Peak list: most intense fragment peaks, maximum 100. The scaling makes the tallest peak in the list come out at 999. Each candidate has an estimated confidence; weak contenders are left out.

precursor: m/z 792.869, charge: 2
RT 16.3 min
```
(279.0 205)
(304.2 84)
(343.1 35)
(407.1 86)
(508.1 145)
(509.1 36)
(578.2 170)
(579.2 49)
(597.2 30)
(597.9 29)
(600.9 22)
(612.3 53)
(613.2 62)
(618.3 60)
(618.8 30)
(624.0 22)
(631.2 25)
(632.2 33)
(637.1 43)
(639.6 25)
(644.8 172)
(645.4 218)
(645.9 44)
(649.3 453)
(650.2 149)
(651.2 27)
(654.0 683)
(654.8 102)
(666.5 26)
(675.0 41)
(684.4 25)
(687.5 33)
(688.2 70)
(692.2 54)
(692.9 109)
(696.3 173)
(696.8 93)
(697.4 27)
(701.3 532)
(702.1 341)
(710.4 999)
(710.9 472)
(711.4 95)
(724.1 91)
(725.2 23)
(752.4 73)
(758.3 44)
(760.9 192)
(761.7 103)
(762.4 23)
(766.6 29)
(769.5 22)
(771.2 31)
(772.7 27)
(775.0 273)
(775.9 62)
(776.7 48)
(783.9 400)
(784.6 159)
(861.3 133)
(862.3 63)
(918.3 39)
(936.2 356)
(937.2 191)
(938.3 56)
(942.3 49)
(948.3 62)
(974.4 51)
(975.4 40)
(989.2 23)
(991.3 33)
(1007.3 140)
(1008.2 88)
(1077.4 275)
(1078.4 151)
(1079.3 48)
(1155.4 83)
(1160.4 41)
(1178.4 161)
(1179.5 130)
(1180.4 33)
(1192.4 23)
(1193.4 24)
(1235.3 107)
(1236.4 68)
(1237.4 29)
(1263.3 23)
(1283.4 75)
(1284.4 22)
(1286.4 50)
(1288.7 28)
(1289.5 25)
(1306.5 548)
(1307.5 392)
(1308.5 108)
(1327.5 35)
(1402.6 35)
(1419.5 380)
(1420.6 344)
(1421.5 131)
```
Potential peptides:
1. AIHAGQAPDSETGALM(ox) | 99%
PTMs: oxidation on M16
Share of listed intensity explained: 64%
Bonds covered: 10 of 15
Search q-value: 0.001
From protein: Cystathionine alpha synthase (metB, Q9HQG7)
Protein's organism: Halobacterium salinarum
Observed mass: 1583.723 Da
Cleavage: one end was not made by the enzyme
Annotated peaks:
ion	m/z
y2	279.0
b3-H2O	304.2
y4	407.1
y5	508.1
y5 isotope	509.1
b6	578.2
b6 isotope	579.2
b7-H2O	631.2
b7-NH3	632.2
y6	637.1
b7	649.3
b7 isotope	650.2
b14^2	654.0
y14^2 or b15-H2O^2	701.3
b15^2	710.4
y7	724.1
y7 isotope	725.2
p-H2O^2	783.9
b9	861.3
b9 isotope	862.3
y9-H2O	918.3
y9	936.2
y9 isotope	937.2
b10	948.3
y10	1007.3
y10 isotope	1008.2
b11	1077.4
b11 isotope	1078.4
b12-H2O	1160.4
b12	1178.4
b12 isotope	1179.5
y12	1192.4
b13	1235.3
b13 isotope	1236.4
b14	1306.5
b14 isotope	1307.5
b15-NH3	1402.6
b15	1419.5
b15 isotope	1420.6

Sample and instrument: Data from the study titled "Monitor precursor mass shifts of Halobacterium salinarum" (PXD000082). The study's record names Halobacterium salinarum and Homo sapiens. Enzyme: trypsin. Mass spectrometer: LTQ Orbitrap. Fragmentation method: CID. Fragment tolerance: 0.5 m/z.